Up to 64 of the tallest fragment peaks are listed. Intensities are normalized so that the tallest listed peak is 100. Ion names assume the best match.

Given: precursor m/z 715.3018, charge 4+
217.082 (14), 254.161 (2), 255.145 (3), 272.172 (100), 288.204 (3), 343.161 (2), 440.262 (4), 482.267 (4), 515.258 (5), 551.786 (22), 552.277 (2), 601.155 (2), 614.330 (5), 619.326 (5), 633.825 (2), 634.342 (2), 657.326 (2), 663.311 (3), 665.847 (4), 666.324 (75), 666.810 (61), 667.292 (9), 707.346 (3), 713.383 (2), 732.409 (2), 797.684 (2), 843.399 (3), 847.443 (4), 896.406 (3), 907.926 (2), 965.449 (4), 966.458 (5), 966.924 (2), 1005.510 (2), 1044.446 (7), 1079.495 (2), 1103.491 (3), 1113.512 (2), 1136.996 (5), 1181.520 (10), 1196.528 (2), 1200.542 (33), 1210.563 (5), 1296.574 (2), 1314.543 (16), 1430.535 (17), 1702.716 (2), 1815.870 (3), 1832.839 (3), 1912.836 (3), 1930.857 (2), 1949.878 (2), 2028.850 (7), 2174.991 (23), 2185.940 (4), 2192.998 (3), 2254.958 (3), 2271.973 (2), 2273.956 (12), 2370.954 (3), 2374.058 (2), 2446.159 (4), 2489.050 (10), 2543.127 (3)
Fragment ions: 272.172 (y2 +PR), 515.258 (y5 +GAD), 614.330 (y6 +V), 217.082 (b2 +SE), 254.161 (y2-18), 255.145 (y2-17), 1200.542 (y21-98^2+), 1181.520 (b11-98), 2489.050 (b23-98), 343.161 (internal VGAD)
Putative peptide: SESGTDLREHS(+79.97)PSES(+79.97)EKEVVGADPR
P(correct): 20%
Could also be: SESGTDLREHS(+79.97)PS(+79.97)ESEKEVVGADPR (20%); SESGT(+79.97)DLREHSPSES(+79.97)EKEVVGADPR (15%); SESGT(+79.97)DLREHSPS(+79.97)ESEKEVVGADPR (10%)
Measured neutral mass: 2857.178 Da

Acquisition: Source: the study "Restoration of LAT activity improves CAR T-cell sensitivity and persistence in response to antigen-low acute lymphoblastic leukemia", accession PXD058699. The sample is from Homo sapiens. The digesting enzyme was trypsin. Instrument for these spectra: Q Exactive HF-X. Where isotope peaks gave a fragment's charge, it was converted to its singly charged m/z.